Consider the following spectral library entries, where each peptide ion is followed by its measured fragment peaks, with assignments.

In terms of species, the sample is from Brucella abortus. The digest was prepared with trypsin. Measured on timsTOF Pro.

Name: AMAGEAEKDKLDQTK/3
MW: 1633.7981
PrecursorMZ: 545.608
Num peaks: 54
203.08 1 b2
274.12 2 b3
301.15 1
319.51 1
358.21 2 y3-H2O
359.19 1
359.20 1 y3-NH3
376.23 2 y3
480.26 1
484.69 1
491.24 5 y4
506.60 1
521.94 5
525.60 2
528.26 1
529.26 1
539.93 1 precursor-NH3(3+)
562.76 1
588.31 6 y10(2+)
588.83 5
595.80 1
599.81 1
604.33 4 y5
608.79 1
617.29 1
634.81 1
635.83 1
644.32 2 y11-NH3(2+)
652.84 4 y11(2+)
672.34 3 y12-H2O(2+)
677.32 1
681.35 20 y12(2+)
701.30 1
702.32 2
717.90 1
718.87 2
732.43 5 y6
765.89 1
773.38 1 y14-H2O(2+)
829.44 2 y7-H2O
847.45 2 y7
848.43 1
977.52 1
1057.51 4
1104.59 5 y9
1106.53 3
1157.62 1 y10-H2O
1176.61 6
1185.59 1
1362.71 6
1414.72 9 y13-H2O
1432.73 100 y13
1563.77 12 y14
1634.80 21 precursor
Confidence in the match: 99%